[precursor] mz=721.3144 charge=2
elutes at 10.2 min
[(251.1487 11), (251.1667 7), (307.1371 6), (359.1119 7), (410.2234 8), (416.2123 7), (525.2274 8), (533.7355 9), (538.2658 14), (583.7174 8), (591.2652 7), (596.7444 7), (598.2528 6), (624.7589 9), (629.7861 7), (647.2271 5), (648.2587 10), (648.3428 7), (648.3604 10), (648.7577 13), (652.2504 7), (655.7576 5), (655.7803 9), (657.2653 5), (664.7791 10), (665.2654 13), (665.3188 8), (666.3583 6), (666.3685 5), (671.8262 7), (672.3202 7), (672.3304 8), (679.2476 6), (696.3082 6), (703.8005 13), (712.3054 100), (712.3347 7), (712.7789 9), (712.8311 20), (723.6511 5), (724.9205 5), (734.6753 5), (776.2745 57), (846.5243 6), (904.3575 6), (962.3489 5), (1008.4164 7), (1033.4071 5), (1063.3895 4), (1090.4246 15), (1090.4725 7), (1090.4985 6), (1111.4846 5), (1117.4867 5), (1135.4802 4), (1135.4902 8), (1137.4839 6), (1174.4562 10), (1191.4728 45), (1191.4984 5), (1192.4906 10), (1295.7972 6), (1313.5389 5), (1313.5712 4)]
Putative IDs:
1. IHTGEKPY(ph)EC(cam)K - low
2. LHTGEKPY(ph)EC(cam)K - very low
I/L variants: identical fragment masses.
Interpreted peaks (top candidate): 776.2745 = y(5), 904.3575 = y(6), 1033.4071 = y(7), 1090.4246 = y(8), 1191.4728 = y(9), 664.7791 = y(10) 2+, 251.1487 = b(2), 538.2658 = b(5), 666.3583 = b(6), 1135.4802 = b(9), 648.2587 = b(10) 2+, 1174.4562 = y(9)-NH3, 655.7576 = y(10)-H2O 2+, 648.3428 = b(6)-H2O, 1117.4867 = b(9)-H2O, 672.3202 = precursor-H3PO4 2+, 712.3054 = precursor-H2O 2+, 416.2123 = internal TGEK, 648.7577 = b(10) 2+ isotope

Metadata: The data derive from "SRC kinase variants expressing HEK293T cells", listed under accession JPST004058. The biological material was derived from Homo sapiens. Experimental condition: strain: HEK293T; material: cell lysate; extract: TiO2 phosphopeptide enrichment. Peptides were produced with trypsin as the protease.